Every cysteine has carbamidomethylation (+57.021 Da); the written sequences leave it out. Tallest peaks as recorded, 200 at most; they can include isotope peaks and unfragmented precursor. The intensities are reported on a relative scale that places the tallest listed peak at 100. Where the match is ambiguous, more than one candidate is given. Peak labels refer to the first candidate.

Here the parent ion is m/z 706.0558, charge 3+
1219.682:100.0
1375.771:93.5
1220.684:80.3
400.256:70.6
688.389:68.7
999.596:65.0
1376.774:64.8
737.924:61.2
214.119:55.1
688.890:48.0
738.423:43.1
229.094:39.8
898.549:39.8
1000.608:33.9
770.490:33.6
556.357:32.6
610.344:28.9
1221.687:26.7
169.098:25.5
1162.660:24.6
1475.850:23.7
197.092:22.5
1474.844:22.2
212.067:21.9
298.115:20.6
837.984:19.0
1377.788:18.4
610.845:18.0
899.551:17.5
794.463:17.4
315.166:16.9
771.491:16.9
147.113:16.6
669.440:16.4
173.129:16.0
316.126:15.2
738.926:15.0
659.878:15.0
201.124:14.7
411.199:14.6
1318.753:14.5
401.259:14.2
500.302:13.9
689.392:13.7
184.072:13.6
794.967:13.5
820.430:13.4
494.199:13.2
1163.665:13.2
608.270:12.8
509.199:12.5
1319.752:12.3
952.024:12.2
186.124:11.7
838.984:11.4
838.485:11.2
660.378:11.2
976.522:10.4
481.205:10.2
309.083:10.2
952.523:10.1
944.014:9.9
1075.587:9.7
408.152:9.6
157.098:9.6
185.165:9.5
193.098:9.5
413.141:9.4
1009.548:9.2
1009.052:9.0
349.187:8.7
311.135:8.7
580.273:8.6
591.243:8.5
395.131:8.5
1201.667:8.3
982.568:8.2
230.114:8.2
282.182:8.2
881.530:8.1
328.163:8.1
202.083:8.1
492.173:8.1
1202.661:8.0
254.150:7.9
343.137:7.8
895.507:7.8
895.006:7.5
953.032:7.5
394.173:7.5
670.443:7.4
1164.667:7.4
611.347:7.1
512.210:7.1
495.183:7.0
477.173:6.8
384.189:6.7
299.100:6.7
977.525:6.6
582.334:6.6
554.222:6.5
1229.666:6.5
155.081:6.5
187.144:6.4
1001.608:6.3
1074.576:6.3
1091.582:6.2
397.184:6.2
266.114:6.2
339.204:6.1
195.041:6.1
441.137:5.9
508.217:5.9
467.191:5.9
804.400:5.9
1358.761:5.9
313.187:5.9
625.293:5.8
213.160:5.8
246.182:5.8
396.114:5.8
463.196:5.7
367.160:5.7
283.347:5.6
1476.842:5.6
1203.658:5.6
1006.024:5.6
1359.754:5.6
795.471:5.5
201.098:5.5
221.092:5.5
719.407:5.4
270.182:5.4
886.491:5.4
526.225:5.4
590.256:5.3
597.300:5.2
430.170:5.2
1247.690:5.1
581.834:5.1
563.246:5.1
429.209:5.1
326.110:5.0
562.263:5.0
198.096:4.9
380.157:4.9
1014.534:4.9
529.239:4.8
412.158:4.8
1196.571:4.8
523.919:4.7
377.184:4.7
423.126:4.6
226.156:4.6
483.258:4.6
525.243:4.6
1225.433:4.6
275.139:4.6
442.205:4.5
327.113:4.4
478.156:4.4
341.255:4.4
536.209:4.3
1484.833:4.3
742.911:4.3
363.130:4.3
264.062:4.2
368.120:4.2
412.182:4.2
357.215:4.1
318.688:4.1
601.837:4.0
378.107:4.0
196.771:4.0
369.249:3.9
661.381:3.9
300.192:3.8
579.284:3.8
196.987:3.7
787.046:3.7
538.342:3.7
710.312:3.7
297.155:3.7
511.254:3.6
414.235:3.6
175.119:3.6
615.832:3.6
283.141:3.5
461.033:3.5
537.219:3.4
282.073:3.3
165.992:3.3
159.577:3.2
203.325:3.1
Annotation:
- y1, 147.113
- internal-PG, 155.081
- internal-VG, 157.098
- internal-SL-CO, 173.129
- internal-NS-H2O, 184.072
- internal-LV-CO, 185.165
- a2, 186.124
- internal-GY-CO, 193.098
- b2-NH3, 197.092
- b2-NH3 13C, 198.096
- internal-NN-CO, 201.098
- internal-SL, 201.124
- internal-NS, 202.083
- internal-LV, 213.160
- b2, 214.119
- internal-GY, 221.092
- internal-NN, 229.094
- internal-TQ, 230.114
- y2, 246.182
- internal-PGV, 254.150
- internal-LVG, 270.182
- internal-SLV-H2O, 282.182
- internal-NSL-H2O, 297.155
- internal-NNS-H2O, 298.115
- internal-SLV, 300.192
- b3-NH3, 311.135
- internal-VGVG, 313.187
- internal-NSL, 315.166
- internal-NNS, 316.126
- b3, 328.163
- internal-NNN, 343.137
- internal-SLVG, 357.215
- internal-LVGV, 369.249
- internal-GVGY, 377.184
- y4, 400.256
- y4 13C, 401.259
- internal-NSLV, 414.235
- internal-NNSL, 429.209
- internal-NNNS, 430.170
- b4, 442.205
- y9++, 500.302
- b5-NH3, 512.210
- b5, 529.239
- y5, 556.357
- y10++, 581.834
- y10++ 13C, 582.334
- y11-NH3++, 601.837
- y11++, 610.344
- y11++ 13C, 610.845
- y11++ 13C2, 611.347
- b6-NH3, 625.293
- y12++, 659.878
- y12++ 13C, 660.378
- y6, 669.440
- y6 13C, 670.443
- y13++, 688.389
- y13++ 13C, 688.890
- y13++ 13C2, 689.392
- y14++, 737.924
- y14++ 13C, 738.423
- y14++ 13C2, 738.926
- y7, 770.490
- y7 13C, 771.491
- y15++, 794.463
- y15++ 13C, 794.967
- y15++ 13C2, 795.471
- y16++, 837.984
- y16++ 13C, 838.485
- y16++ 13C2, 838.984
- y8-NH3, 881.530
- y17-NH3++, 886.491
- y17++, 895.006
- y17++ 13C, 895.507
- y8, 898.549
- y8 13C, 899.551
- y18++, 952.024
- y18++ 13C, 952.523
- y18++ 13C2, 953.032
- b19-H2O++, 976.522
- y9-NH3, 982.568
- y9, 999.596
- y9 13C, 1000.608
- y9 13C2, 1001.608
- y19++, 1009.052
- y19++ 13C, 1009.548
- y10, 1162.660
- y10 13C, 1163.665
- y10 13C2, 1164.667
- y11-H2O, 1201.667
- y11-H2O 13C, 1202.661
- y11-H2O 13C2, 1203.658
- y11, 1219.682
- y11 13C, 1220.684
- y11 13C2, 1221.687
- y12, 1318.753
- y12 13C, 1319.752
- y13, 1375.771
- y13 13C, 1376.774
- y13 13C2, 1377.788
- y14, 1474.844
- y14 13C, 1475.850
- y14 13C2, 1476.842
Putative IDs: {"VNNNSLVGVGYTQTLRPGVK": "almost certain, 99%"}
Formula: C92H154N28O29; Share of listed intensity explained: 76%; Protein: Non-selective voltage-gated ion channel VDAC2 (vdac2, A0A8C4GVP1); Residues: 305-324; Observed mass: 2115.146 Da

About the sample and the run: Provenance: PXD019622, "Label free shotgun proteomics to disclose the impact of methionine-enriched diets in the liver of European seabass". Organism of origin: Dicentrarchus labrax. Sample details: material: liver; time: 85 days of feeding. Enzyme used for proteolysis: trypsin. The peptides were measured on Q Exactive.